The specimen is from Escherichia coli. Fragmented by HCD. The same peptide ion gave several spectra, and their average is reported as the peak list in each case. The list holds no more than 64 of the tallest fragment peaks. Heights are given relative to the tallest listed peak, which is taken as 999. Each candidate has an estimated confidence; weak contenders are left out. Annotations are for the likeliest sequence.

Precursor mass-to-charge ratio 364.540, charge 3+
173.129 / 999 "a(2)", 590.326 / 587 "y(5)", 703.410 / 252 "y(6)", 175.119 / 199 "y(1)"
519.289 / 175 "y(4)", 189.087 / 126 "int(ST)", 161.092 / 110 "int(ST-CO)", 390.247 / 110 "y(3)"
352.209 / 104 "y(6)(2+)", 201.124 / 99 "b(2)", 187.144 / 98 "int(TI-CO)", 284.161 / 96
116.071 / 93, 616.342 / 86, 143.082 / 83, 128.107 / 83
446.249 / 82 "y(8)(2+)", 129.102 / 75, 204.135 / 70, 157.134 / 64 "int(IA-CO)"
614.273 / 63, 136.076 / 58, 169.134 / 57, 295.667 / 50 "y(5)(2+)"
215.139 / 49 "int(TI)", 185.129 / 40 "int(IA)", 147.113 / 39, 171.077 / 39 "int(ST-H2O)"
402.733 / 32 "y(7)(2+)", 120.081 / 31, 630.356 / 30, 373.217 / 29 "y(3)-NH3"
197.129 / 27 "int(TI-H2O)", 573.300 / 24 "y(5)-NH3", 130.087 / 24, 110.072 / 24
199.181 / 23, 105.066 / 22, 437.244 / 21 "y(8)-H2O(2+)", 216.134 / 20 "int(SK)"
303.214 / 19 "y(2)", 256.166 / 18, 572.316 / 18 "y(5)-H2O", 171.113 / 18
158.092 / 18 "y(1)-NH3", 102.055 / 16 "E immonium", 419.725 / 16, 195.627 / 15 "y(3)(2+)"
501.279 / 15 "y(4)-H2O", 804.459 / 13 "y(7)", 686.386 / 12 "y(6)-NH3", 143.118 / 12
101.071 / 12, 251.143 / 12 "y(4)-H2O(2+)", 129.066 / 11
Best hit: SISTIAESKR
Reliability: 99%
Modifications: none
Chemical formula: C45H82N14O17
Calculated monoisotopic mass: 1090.5982 Da
Explained intensity: 77%
Bond coverage: 8 of 9
Protein: Glutamate decarboxylase beta (gadB, P69910)
Residues: 22-31
Species: Escherichia coli
Residues the ladder does not order: S1-I2